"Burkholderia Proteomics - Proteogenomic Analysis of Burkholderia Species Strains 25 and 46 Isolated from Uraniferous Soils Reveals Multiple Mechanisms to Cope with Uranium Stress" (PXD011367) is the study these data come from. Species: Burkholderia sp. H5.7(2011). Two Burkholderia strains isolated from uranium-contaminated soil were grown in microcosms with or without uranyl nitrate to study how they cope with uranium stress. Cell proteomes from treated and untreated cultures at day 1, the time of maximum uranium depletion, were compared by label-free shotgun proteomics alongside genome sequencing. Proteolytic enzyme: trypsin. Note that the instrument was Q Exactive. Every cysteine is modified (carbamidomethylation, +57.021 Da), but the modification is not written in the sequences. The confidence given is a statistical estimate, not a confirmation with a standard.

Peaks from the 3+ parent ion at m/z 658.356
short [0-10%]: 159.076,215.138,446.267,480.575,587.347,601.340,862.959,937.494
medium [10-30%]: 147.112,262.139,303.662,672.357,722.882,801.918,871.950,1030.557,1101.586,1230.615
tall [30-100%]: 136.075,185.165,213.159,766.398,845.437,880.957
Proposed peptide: VLASASTLEAEVRAELADK
Confidence: confident
Could also be: -
Modifications: none
Formula: C84H145N23O31
Intensity explained: 83%
Bond coverage: 12 of 18
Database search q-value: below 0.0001
Residues whose order the peaks leave open: E11-A17
Labelled peaks:
mz,ion
147.112,y(1)
159.076,internal AS
185.165,a(2)
213.159,b(2)
215.138,internal TL
262.139,y(2)
672.357,y(12) 2+
722.882,y(13) 2+
766.398,y(14) 2+
801.918,y(15) 2+
845.437,y(16) 2+
871.950,y(17)-H2O 2+
880.957,y(17) 2+
937.494,y(18) 2+
1030.557,y(9)
1101.586,y(10)
1230.615,y(11)